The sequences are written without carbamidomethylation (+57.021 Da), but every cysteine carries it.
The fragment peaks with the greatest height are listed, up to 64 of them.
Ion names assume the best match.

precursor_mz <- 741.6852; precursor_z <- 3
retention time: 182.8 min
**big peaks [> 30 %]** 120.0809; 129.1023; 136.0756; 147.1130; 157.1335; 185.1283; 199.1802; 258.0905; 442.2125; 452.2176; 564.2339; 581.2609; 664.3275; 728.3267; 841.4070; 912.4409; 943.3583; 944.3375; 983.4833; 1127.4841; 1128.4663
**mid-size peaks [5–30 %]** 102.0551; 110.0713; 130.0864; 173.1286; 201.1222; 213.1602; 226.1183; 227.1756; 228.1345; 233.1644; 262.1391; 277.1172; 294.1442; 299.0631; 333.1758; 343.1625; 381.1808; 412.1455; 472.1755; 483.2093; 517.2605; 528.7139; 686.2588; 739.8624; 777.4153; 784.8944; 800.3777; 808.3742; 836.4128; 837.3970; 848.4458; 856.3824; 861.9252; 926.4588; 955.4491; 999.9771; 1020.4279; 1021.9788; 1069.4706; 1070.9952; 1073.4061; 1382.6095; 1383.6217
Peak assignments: [(120.0809, "immonium F"), (728.3267, "y6"), (1127.4841, "b10"), (157.1335, "a2"), (581.2609, "y5"), (841.4070, "y7"), (147.1130, "y1"), (664.3275, "y6-CH4SO"), (129.1023, "y1-H2O"), (564.2339, "y5-NH3"), (452.2176, "y4"), (258.0905, "internal PC"), (912.4409, "y8"), (185.1283, "b2"), (983.4833, "y9"), (442.2125, "b4"), (848.4458, "y8-CH4SO"), (686.2588, "internal PQSEED"), (517.2605, "y5-CH4SO"), (130.0864, "y1-NH3"), (777.4153, "y7-CH4SO"), (381.1808, "y3"), (1383.6217, "b13 iso1"), (226.1183, "internal PQ"), (102.0551, "immonium E"), (277.1172, "y2-NH3"), (1382.6095, "b13"), (294.1442, "y2")]
Shortlist:
1. LAPCPQSEEDLAALFEASM[Oxidation]K (99%)
PTMs: oxidation on M19
Chemical formula: C95H151N23O34S2
Monoisotopic mass: 2222.0235 Da
Mass error: +4.6 ppm
Bonds covered: 12 of 19
Species: Homo sapiens
Precursor neutral mass: 2222.034 Da

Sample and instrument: Biological source: Homo sapiens. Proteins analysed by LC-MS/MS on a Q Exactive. Experimental condition: method: Q Exactive, LC-MS/MS. enzyme=trypsin. The method of fragmentation was HCD.